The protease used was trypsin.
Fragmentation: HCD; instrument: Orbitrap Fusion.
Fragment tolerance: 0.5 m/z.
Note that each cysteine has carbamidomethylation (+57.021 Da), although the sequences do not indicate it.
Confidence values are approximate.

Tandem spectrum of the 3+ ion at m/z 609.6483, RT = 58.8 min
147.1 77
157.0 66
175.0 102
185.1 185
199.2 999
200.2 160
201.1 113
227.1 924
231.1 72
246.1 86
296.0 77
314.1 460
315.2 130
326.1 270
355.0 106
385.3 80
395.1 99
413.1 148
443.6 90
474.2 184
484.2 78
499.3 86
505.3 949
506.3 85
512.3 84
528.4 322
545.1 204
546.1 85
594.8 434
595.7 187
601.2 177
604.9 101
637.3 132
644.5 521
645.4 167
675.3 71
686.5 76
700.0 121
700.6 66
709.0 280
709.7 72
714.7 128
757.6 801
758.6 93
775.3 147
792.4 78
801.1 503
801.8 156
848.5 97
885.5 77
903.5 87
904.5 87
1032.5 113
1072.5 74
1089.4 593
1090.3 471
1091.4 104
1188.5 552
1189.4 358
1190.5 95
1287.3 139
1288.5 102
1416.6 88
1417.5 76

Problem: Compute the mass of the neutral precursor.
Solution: Neutral mass: 1825.923 Da; formula: (m/z − 1.00728) × 3.

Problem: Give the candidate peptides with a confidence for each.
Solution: ILSPEVVGEEHYEVAR
ID confidence: 99%

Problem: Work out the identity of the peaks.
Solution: y1 175.0 | y2 246.1 | y4 474.2 | y5 637.3 | y7 903.5 | y8 1032.5 | y9 1089.4 | y9^2+ 545.1 | y10 1188.5 | y10^2+ 594.8 | y11^2+ 644.5 | y12 1416.6 | y12^2+ 709.0 | y13^2+ 757.6 | y13^3+ 505.3 | y14^2+ 801.1 | b2 227.1 | b3 314.1 | y1-18 157.0 | y7-18 885.5 | y9-17 1072.5 | y12-18^2+ 700.0 | y15-18^2+ 848.5 | a2 199.2 | y9 isotope 1090.3 | y10 isotope 1189.4 | y12 isotope 1417.5

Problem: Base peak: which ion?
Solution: m/z 199.2 is due to a2, that is, the first 2 residues (IL), charge 1+, minus CO.